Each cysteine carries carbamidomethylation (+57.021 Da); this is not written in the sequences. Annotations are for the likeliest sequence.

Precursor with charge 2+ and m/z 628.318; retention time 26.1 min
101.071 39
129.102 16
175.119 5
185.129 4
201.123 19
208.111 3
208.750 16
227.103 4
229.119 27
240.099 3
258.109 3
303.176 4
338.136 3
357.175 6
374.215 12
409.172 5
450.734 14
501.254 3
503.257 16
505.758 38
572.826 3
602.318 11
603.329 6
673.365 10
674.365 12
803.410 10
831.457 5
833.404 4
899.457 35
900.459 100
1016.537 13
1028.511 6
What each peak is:
101.071: immonium Q
175.119: y1
201.123: a2
227.103: int(PE)
229.119: b2
240.099: int(EQ-H2O)
258.109: int(EQ)
303.176: y3
357.175: b3
374.215: y4
503.257: y5
505.758: y10-NH3 2+
602.318: y6
673.365: y7
899.457: y9
Rank 1: VEQPEAVEAAGR (99%)
Chemical formula: C52H86N16O20
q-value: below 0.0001
From protein: Ribonuclease E (rne, A0A1R1J4G4)
Residues whose order the peaks leave open: V1-E2, P4-E5, A10-G11

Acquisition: Sample origin: Burkholderia sp. H5.7(2011). The protein sample was treated with trypsin for digestion. What were the spectra measured on? Q Exactive.